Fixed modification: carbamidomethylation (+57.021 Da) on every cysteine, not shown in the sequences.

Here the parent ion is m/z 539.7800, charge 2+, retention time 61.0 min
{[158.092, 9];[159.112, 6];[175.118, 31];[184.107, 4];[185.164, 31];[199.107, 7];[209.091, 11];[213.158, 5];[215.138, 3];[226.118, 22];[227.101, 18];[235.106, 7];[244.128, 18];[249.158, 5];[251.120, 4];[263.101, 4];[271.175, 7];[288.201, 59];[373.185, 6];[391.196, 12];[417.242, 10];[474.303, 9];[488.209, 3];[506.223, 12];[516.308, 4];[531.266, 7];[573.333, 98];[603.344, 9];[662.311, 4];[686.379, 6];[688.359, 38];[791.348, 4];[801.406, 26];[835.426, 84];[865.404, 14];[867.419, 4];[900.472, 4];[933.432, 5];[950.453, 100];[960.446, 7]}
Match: KDFDGVELR, secure
Modified residues: none | Calculated monoisotopic mass: 1077.5455 Da | Bond coverage: 8 of 8 | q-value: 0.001 | Precursor neutral mass: 1077.545 Da | Order not shown by the fragments: none
Fragment assignments: {"y(8)+": 950.453, "y(5)+": 573.333, "y(7)+": 835.426, "y(2)+": 288.201, "y(6)+": 688.359, "y(1)+": 175.118, "b(2)-H2O+": 226.118, "b(2)+": 244.128, "b(2)-NH3+": 227.101, "b(4)+": 506.223, "b(3)+": 391.196, "y(3)+": 417.242, "y(1)-NH3+": 158.092, "int DF-CO": 235.106, "precursor-NH3++": 531.266, "y(2)-NH3+": 271.175, "b(3)-H2O+": 373.185, "y(8)-NH3+": 933.432, "int DF": 263.101, "y(4)+": 516.308, "b(7)+": 791.348, "b(6)+": 662.311, "b(4)-H2O+": 488.209}

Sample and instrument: Enzyme: trypsin. The peptides were measured on Q Exactive.